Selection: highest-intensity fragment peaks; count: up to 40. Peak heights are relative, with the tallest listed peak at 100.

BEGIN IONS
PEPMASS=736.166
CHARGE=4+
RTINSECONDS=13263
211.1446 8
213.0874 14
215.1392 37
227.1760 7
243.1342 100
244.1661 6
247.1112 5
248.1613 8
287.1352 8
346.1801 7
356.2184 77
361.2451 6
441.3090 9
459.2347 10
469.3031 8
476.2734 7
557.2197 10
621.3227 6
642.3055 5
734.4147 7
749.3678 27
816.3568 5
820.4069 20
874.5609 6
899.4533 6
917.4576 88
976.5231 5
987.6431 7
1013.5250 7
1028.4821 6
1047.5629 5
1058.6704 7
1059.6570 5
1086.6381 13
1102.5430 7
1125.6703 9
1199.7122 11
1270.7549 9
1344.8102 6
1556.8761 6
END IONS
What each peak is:
y2 +TK: 248.1613
y3 +L: 361.2451
y4 +D: 476.2734
y7 +GSE: 749.3678
y8 +A: 820.4069
y9 +P: 917.4576
y9^2+: 459.2347
y11 +GQ: 1102.5430
b2 +LE: 243.1342
b3 +L: 356.2184
b4 +L: 469.3031
y9-H2O: 899.4533
y10-NH3: 1028.4821
a2: 215.1392
a4: 441.3090
internal LP: 211.1446
internal PD: 213.0874
internal LL: 227.1760
internal TGQ: 287.1352
internal PAGSED: 557.2197
Likeliest peptide: LELLPDPLLRPSPLLATGQPAGSEDLTK
Chance of being right: 90%
Elemental formula: C132H221N33O42
Monoisotopic mass: 2940.6172 Da
Share of listed intensity explained: 77%
Backbone bonds with an ion: 10 of 27
Organism: Homo sapiens
Neutral mass: 2940.635 Da
Order taken from the database: L1-E2, P5-T17, G18-Q19, G22-E24, T27-K28

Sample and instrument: The specimen is from Homo sapiens. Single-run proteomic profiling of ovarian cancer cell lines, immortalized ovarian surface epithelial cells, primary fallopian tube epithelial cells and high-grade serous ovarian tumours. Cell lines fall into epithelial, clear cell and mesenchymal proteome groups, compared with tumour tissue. Sample details: material: cell line; strain: OVCAR5. Peptides were generated by digestion with trypsin. Note that fragmentation was by HCD.